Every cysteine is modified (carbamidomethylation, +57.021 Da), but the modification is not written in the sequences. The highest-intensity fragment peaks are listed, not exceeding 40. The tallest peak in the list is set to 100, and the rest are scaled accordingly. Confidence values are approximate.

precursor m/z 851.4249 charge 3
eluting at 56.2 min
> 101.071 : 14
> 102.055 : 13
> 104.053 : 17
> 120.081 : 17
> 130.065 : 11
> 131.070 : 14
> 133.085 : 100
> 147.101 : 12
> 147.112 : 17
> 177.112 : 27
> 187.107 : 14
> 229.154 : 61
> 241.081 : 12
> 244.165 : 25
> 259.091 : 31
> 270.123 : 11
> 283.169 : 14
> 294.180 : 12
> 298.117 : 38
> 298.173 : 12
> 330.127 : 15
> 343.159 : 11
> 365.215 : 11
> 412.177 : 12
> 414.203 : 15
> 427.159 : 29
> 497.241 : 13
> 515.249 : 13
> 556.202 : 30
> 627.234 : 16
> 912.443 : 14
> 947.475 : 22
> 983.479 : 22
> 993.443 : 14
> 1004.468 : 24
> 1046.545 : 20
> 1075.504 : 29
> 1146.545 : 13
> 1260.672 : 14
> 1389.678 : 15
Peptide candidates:
- DVQSIENDGSLLQAVASFTDAFPK [0.60]
Peak assignments:
> 101.071 : 14 [imm(Q)]
> 102.055 : 13 [imm(E)]
> 104.053 : 17 [none]
> 120.081 : 17 [imm(F)]
> 130.065 : 11 [none]
> 131.070 : 14 [none]
> 133.085 : 100 [none]
> 147.101 : 12 [none]
> 147.112 : 17 [y(1)+]
> 177.112 : 27 [none]
> 187.107 : 14 [a(2)+]
> 229.154 : 61 [none]
> 241.081 : 12 [none]
> 244.165 : 25 [y(2)+]
> 259.091 : 31 [none]
> 270.123 : 11 [none]
> 283.169 : 14 [none]
> 294.180 : 12 [none]
> 298.117 : 38 [none]
> 298.173 : 12 [none]
> 330.127 : 15 [none]
> 343.159 : 11 [b(3)+]
> 365.215 : 11 [none]
> 412.177 : 12 [b(4)-H2O+]
> 414.203 : 15 [none]
> 427.159 : 29 [none]
> 497.241 : 13 [none]
> 515.249 : 13 [none]
> 556.202 : 30 [none]
> 627.234 : 16 [none]
> 912.443 : 14 [y(8)+]
> 947.475 : 22 [none]
> 983.479 : 22 [y(9)+]
> 993.443 : 14 [none]
> 1004.468 : 24 [none]
> 1046.545 : 20 [none]
> 1075.504 : 29 [none]
> 1146.545 : 13 [none]
> 1260.672 : 14 [none]
> 1389.678 : 15 [none]

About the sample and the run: Species: Arabidopsis thaliana. Recorded for this sample: material: anthers; time: flower stage 12-15; genotype: QQS overexpression (35S:QQS-Flag); extract: anti-FLAG immunoprecipitation. The enzyme used for digestion was trypsin. The spectra come from LTQ, and fragmentation was by HCD.